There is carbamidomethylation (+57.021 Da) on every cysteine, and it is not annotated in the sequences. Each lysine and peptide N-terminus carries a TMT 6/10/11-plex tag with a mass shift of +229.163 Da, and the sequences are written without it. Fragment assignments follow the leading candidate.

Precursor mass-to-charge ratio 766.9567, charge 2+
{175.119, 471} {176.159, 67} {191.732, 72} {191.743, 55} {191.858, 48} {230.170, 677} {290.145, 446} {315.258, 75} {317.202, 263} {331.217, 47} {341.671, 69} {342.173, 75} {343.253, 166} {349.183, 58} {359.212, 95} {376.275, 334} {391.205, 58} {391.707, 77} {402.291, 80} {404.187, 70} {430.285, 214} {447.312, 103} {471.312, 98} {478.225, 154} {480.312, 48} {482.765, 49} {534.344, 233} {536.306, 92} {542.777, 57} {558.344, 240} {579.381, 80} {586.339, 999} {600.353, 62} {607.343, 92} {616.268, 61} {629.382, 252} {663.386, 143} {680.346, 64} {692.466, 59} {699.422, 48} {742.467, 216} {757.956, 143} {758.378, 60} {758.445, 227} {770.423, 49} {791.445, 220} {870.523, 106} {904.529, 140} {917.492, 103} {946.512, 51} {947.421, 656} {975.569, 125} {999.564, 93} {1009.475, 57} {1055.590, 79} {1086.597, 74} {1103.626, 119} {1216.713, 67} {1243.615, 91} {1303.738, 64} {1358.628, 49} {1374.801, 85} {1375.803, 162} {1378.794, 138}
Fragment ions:
376.275 y1
447.312 y2
534.344 y3
663.386 y4
791.445 y5
904.529 y6
975.569 y7
1103.626 y8
1216.713 y9
317.202 b1
430.285 b2
558.344 b3
629.382 b4
742.467 b5
870.523 b6
999.564 b7
1086.597 b8
402.291 a2
757.956 p-H2O++
758.445 p-NH3++
230.170 tag ion
Possible identities:
1) SIQAIQESAK (99%)
Elemental formula: C61[13C]8H119N15[15N]2O21
Mass error: +0.8 ppm
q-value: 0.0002
Probably co-isolated: EIQVQIDESSR (2+, m/z 766.91): y1 175.119, y3 349.183, y4 478.225, b3 600.353, b4 699.422, b7 1055.590

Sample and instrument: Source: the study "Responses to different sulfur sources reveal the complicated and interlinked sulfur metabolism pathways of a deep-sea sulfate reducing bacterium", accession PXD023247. Biological source: Oceanidesulfovibrio marinus. Conditions of this sample: run type: fraction series; strain: CS1; material: cells. Protein cleavage by trypsin. The mass spectrometer used was Q Exactive Plus, with HCD as the fragmentation method.